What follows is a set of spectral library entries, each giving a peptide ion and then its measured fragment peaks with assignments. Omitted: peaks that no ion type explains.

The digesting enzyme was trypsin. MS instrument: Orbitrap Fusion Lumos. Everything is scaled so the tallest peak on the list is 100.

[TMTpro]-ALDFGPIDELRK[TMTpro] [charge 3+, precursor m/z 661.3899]
- 305.214	29 [tag ion]
- 348.256	9 [a1+]
- 360.754	21 [y3++]
- 376.251	23 [b1+]
- 425.277	30 [y4++]
- 451.319	100 [y1+]
- 489.334	14 [b2+]
- 590.394	8 [y2-NH3+]
- 604.360	54 [b3+]
- 689.903	36 [y9++]
- 690.405	50 [y9++ iso1]
- 751.433	7 [b4+]
- 803.957	11 [y11++]
- 804.456	19 [y11++ iso1]
- 808.453	36 [b5+]
- 849.543	9 [y4+]
- 1133.622	7 [b8+]
- 1174.713	12 [y7+]
- 1231.724	17 [y8+]
- 1493.835	8 [y10+]
- 1494.829	11 [y10+ iso1]
Est. probability: 0.99

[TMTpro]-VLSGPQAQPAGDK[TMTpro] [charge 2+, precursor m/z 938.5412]
- 305.215	12 [tag ion]
- 354.177	3 [int GPQA]
- 376.288	15 [a1+]
- 404.283	51 [b1+]
- 425.214	2 [int PQAQ]
- 451.321	30 [y1+]
- 489.374	3 [a2+]
- 517.367	29 [b2+]
- 566.347	6 [y2+]
- 586.390	4 [b3-H2O+]
- 604.401	23 [b3+]
- 623.368	20 [y3+]
- 643.411	3 [b4-H2O+]
- 661.421	18 [b4+]
- 694.407	6 [y4+]
- 758.471	2 [b5+]
- 791.458	100 [y5+]
- 858.542	4 [a6+]
- 886.532	19 [b6+]
- 901.510	6 [y6-H2O+]
- 902.491	10 [y6-NH3+]
- 919.519	8 [y6+]
- 930.023	10 [precursor-NH3++]
- 957.568	20 [b7+]
- 990.548	11 [y7+]
- 1057.635	7 [a8+]
- 1067.626	2 [b8-H2O+]
- 1085.626	43 [b8+]
- 1215.661	10 [y9+]
- 1253.721	5 [b10+]
- 1272.686	13 [y10+]
- 1359.714	10 [y11+]
- 1425.766	9 [b12+]
- 1454.805	2 [y12-H2O+]
- 1472.808	7 [y12+]
Est. probability: 0.99

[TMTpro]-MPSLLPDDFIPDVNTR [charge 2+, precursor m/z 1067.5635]
- 175.119	5 [y1+]
- 298.176	7 [int PSL]
- 305.215	14 [tag ion]
- 408.260	36 [a1+]
- 411.260	5 [int PSLL]
- 436.255	100 [b1+]
- 475.181	9 [int PDDF]
- 489.277	54 [y4+]
- 620.339	12 [b3+]
- 684.328	9 [y6-NH3+]
- 701.357	25 [y6+]
- 715.413	5 [b4-H2O+]
- 733.422	19 [b4+]
- 818.511	7 [a5+]
- 846.506	32 [b5+]
- 961.505	37 [y8+]
- 1076.545	23 [y9+]
- 1077.541	27 [y9+ iso1]
- 1288.617	33 [y11+]
- 1289.620	49 [y11+ iso1]
- 1698.863	23 [y15+]
Est. probability: 0.99

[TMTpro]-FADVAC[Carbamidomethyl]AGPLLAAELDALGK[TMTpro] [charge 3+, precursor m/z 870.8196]
- 155.081	3 [int GP]
- 183.149	13 [int PL-CO]
- 201.087	3 [int AE]
- 211.144	8 [int PL]
- 268.165	7 [int GPL]
- 272.124	2 [int AAE]
- 289.096	5 [int C[Carbamidomethyl]AG]
- 305.214	3 [tag ion]
- 324.227	5 [int PLL]
- 339.202	4 [int AGPL]
- 385.208	2 [int LAAE]
- 395.264	3 [int PLLA]
- 451.320	20 [y1+]
- 452.284	8 [b1+]
- 508.341	100 [y2+]
- 523.322	5 [b2+]
- 621.425	29 [y3+]
- 638.346	16 [b3+]
- 692.462	18 [y4+]
- 737.414	20 [b4+]
- 789.478	2 [y5-H2O+]
- 807.490	21 [y5+]
- 808.446	29 [b5+]
- 920.573	9 [y6+]
- 940.486	3 [a6+]
- 968.482	19 [b6+]
- 1011.520	2 [a7+]
- 1039.519	31 [b7+]
- 1049.614	6 [y7+]
- 1096.540	72 [b8+]
- 1120.653	7 [y8+]
- 1191.690	6 [y9+]
- 1278.682	2 [a10+]
- 1306.677	8 [b10+]
- 1419.766	4 [b11+]
- 1420.763	4 [b11+ iso1]
- 1490.796	2 [b12+]
- 1491.800	2 [b12+ iso1]
Est. probability: 0.99

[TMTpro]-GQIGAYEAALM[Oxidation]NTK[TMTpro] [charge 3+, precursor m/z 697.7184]
- 136.075	30 [Y immonium]
- 235.107	2 [int AY]
- 261.127	3 [int LM[Oxidation]]
- 262.085	4 [int M[Oxidation]N]
- 265.117	2 [int YE-CO]
- 293.113	21 [int YE]
- 305.214	4 [tag ion]
- 364.149	9 [int AYE]
- 398.221	3 [y4-H2O++]
- 398.714	3 [y4-NH3++]
- 407.226	2 [y4++]
- 421.171	2 [int GAYE]
- 451.320	32 [y1+]
- 462.299	2 [a2+]
- 490.294	18 [b2+]
- 534.357	7 [y2-H2O+]
- 552.367	23 [y2+]
- 575.383	3 [a3+]
- 603.378	17 [b3+]
- 648.399	6 [y3-H2O+]
- 649.383	11 [y3-NH3+]
- 660.400	23 [b4+]
- 666.410	35 [y3+]
- 703.442	5 [a5+]
- 714.412	2 [b5-NH3+]
- 731.436	100 [b5+]
- 749.447	18 [y4-CH4SO+]
- 795.433	2 [y4-H2O+]
- 796.416	4 [y4-NH3+]
- 813.445	16 [y4+]
- 862.532	7 [y5-CH4SO+]
- 866.506	3 [a6+]
- 894.499	16 [b6+]
- 926.531	5 [y5+]
- 933.575	4 [y6-CH4SO+]
- 995.547	2 [a7+]
- 997.572	3 [y6+]
- 1004.605	2 [y7-CH4SO+]
- 1023.542	18 [b7+]
- 1094.580	13 [b8+]
- 1165.615	16 [b9+]
- 1278.706	2 [b10+]
Est. probability: 0.99

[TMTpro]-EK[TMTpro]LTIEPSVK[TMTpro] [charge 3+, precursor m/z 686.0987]
- 305.214	17 [tag ion]
- 367.740	7 [y4++]
- 433.783	8 [b2++]
- 434.255	8 [b1+]
- 451.320	52 [y1+]
- 490.325	19 [b3++]
- 531.843	6 [b4-H2O++]
- 540.849	46 [b4++]
- 550.387	15 [y2+]
- 597.390	29 [b5++]
- 637.422	13 [y3+]
- 661.912	66 [b6++]
- 680.097	9 [precursor-H2O+++]
- 710.437	6 [b7++]
- 734.472	100 [y4+]
- 744.947	7 [b8-H2O++]
- 753.954	10 [b8++]
- 812.020	8 [y9++]
- 845.504	11 [y5-H2O+]
- 863.513	19 [y5+]
- 976.600	9 [y6+]
- 1077.648	9 [y7+]
- 1080.684	8 [b4+]
- 1193.785	7 [b5+]
- 1322.817	21 [b6+]
Est. probability: 0.99